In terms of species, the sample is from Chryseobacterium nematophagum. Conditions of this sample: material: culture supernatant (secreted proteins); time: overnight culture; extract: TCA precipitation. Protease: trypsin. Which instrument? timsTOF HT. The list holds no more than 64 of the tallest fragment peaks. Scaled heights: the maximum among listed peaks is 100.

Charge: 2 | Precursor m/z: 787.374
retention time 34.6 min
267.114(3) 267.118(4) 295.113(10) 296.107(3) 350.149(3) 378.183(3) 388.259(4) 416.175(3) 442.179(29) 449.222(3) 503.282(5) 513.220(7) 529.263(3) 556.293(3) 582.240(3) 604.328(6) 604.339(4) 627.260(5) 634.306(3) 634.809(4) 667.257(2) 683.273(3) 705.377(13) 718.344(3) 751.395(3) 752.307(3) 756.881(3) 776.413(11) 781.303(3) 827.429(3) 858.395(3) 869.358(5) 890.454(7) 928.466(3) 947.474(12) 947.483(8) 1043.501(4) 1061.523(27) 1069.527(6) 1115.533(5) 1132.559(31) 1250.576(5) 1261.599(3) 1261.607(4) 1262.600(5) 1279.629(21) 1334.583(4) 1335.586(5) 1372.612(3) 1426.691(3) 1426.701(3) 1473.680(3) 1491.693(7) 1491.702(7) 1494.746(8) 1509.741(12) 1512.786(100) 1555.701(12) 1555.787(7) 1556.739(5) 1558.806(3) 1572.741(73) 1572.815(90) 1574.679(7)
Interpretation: M[Oxidation]FFANGNATTDAIGK
Confidence: confident, 99%
Other candidates: -
Modified residues: oxidation on M1 | Share of listed intensity explained: 35% | Bonds covered: 11 of 14 | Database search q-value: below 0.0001 | Precursor neutral mass: 1572.733 Da | Residues whose order the peaks leave open: A12-K15
Assignments: 267.118 -> a_2; 295.113 -> b_2; 378.183 -> b_3-CH4SO; 388.259 -> y_4; 442.179 -> b_3; 449.222 -> b_4-CH4SO; 503.282 -> y_5; 513.220 -> b_4; 604.328 -> y_6; 627.260 -> b_5; 667.257 -> b_6-NH3; 705.377 -> y_7; 776.413 -> y_8; 781.303 -> b_7-NH3; 869.358 -> b_8; 890.454 -> y_9; 947.483 -> y_10; 1043.501 -> y_11-H2O; 1061.523 -> y_11; 1115.533 -> y_12-NH3; 1132.559 -> y_12; 1261.607 -> y_13-H2O; 1262.600 -> y_13-NH3; 1279.629 -> y_13; 1426.701 -> y_14